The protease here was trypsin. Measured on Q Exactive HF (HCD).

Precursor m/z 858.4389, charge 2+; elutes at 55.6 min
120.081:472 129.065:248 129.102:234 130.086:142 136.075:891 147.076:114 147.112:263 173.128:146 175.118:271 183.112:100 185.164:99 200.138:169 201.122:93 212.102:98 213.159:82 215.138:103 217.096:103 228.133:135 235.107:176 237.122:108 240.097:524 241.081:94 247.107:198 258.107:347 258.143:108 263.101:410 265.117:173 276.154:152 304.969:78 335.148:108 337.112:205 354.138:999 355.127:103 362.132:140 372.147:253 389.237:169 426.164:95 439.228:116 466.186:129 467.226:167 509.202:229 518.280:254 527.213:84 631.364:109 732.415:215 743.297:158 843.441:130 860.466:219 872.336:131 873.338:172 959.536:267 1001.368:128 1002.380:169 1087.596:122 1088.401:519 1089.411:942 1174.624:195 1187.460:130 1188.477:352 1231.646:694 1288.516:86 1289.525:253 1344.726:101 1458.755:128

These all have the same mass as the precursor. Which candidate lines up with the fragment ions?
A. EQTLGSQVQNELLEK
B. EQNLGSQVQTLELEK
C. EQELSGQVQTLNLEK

B, which is EQNLGSQVQTLELEK. b and y ions that find a matching peak: 6 for A, 15 for B and 5 for C.

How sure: 99%
Explained peaks: y1-H2O at 129.102 | y1-NH3 at 130.086 | y1 at 147.112 | b2-H2O at 240.097 | b2-NH3 at 241.081 | b2 at 258.107 | y2-H2O at 258.143 | y2 at 276.154 | b3-H2O at 354.138 | b3-NH3 at 355.127 | b3 at 372.147 | y3 at 389.237 | b4-H2O at 467.226 | y4 at 518.280 | y5 at 631.364 | y6 at 732.415 | y7-NH3 at 843.441 | y7 at 860.466 | y8 at 959.536 | y9 at 1087.596 | y10 at 1174.624 | y11 at 1231.646 | y12 at 1344.726 | y13 at 1458.755
Probably mixed in: FDYTVSEENYMC[Carbamidomethyl]R/2 at m/z 857.34, with y1 at 175.118 | b2 at 263.101 | y2 at 335.148 | b3 at 426.164 | y3 at 466.186 | b4 at 527.213 | y5 at 743.297 | y6 at 872.336 | y8 at 1088.401 | y10 at 1288.516